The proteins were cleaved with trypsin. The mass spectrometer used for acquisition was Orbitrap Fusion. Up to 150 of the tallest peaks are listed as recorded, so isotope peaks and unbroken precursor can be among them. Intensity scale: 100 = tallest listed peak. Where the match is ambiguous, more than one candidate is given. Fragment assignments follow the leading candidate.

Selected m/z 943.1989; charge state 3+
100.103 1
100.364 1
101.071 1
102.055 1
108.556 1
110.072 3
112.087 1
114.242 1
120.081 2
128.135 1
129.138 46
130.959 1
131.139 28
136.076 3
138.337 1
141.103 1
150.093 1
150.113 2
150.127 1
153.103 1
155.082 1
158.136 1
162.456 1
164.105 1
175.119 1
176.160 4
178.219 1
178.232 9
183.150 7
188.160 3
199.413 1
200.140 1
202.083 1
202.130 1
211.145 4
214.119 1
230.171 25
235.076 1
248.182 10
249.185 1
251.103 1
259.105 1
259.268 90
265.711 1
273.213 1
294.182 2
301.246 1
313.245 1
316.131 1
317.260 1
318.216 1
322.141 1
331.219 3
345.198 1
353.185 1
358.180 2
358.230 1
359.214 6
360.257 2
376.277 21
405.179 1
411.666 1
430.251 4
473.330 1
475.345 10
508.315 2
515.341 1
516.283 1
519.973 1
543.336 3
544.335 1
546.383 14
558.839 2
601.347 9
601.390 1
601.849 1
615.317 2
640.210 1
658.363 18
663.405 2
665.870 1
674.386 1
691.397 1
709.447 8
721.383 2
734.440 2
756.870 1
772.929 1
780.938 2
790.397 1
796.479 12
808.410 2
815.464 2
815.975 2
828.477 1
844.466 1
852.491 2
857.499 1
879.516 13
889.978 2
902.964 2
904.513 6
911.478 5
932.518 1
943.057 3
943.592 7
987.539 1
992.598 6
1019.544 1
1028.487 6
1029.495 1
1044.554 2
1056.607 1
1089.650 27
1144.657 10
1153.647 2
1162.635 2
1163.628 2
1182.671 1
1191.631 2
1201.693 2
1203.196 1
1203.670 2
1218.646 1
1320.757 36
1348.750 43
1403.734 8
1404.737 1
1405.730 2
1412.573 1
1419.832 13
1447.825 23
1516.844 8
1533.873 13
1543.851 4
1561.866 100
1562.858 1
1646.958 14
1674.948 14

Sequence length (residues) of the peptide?
Residue count: 19.

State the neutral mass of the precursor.
The m/z less the proton mass (1.00728), all multiplied by 3, is 2826.575 Da.

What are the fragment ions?
102.06 is imm. E, 120.08 is imm. F, 128.14 is reporter ion, 129.14 is reporter ion, 131.14 is reporter ion, 136.08 is imm. Y, 183.15 is int. IP-CO, 211.15 is int. IP, 214.12 is int. VN, 230.17 is intact tag, 235.08 is int. M(ox)S, 251.10 is int. SY, 322.14 is int. SYA, 331.22 is a1, 358.18 is int. PIM(ox), 359.21 is b1, 376.28 is y1, 430.25 is b2, 475.35 is y2, 508.32 is b5^2+, 515.34 is a3, 543.34 is b3, 544.34 is b3 M+1, 546.38 is y3, 601.35 is b7^2+, 601.85 is b7^2+ M+1, 658.36 is b4, 665.87 is b8-H2O^2+, 691.40 is int. K(tmt)EGF, 709.45 is y4, 772.93 is b10-NH3^2+, 796.48 is y5, 879.52 is y6-CH4SO, 992.60 is y7-CH4SO, 1056.61 is y7, 1089.65 is y8-CH4SO, 1144.66 is b6, 1153.65 is y8, 1201.69 is b7, 1320.76 is a8, 1348.75 is b8, 1419.83 is a9, 1447.83 is b9, 1533.87 is a10, 1543.85 is b10-H2O, 1561.87 is b10, 1562.86 is b10 M+1, 1646.96 is a11, 1674.95 is b11

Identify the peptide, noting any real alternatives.
(tmt)-EALDK(tmt)EGFVNIPIM(ox)SYAVK(tmt)
Match confidence: firm

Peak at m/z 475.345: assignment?
The peak at m/z 475.345 is y2: the last 2 residues (VK), charge 1+.

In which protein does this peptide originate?
Delta-aminolevulinic acid dehydratase (hemB, P30950), residues 177 to 195.

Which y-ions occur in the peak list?
y1, y2, y3, y4, y5, y7 and y8.

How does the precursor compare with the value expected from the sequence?
The calculated m/z equals 943.2009; accordingly, the error equals -2.2 ppm.